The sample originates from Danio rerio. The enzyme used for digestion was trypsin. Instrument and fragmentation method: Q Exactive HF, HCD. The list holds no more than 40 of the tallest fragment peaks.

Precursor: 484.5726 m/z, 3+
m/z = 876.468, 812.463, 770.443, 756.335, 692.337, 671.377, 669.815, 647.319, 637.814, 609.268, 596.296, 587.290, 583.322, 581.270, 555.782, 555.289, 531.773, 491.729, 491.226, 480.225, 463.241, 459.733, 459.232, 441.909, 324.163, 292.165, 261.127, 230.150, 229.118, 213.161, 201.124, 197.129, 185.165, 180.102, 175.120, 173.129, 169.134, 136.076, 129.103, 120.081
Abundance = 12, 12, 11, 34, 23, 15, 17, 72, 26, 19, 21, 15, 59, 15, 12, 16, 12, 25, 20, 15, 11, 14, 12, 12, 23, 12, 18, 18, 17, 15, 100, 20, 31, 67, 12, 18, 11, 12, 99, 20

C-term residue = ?
R = arginine.

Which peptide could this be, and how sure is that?
LM[Oxidation]EWTKPEVM[Oxidation]R
Assignment confidence: confident

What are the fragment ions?
175.120 y1 +R | 647.319 y5 | 324.163 y5 2+ | 876.468 y7 +TK | 531.773 y8 2+ +W | 596.296 y9 2+ +E | 669.815 y10 2+ +M[Oxidation] | 261.127 b2 +LM[Oxidation] | 583.322 y5-CH4SO | 292.165 y5-CH4SO 2+ | 812.463 y7-CH4SO | 587.290 y9-H2O 2+ | 637.814 y10-CH4SO 2+ | 197.129 b2-CH4SO | 463.241 parent-CH4SO 3+

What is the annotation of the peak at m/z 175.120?
The peak at m/z 175.120 is assigned to y1, which represents the last residue (R), charge 1+.

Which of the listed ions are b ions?
b2.

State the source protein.
Serpin B6 (serpinb14, E7EXC4), residues 313 to 323.

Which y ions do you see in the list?
y1, y5, y7, y8, y9 and y10.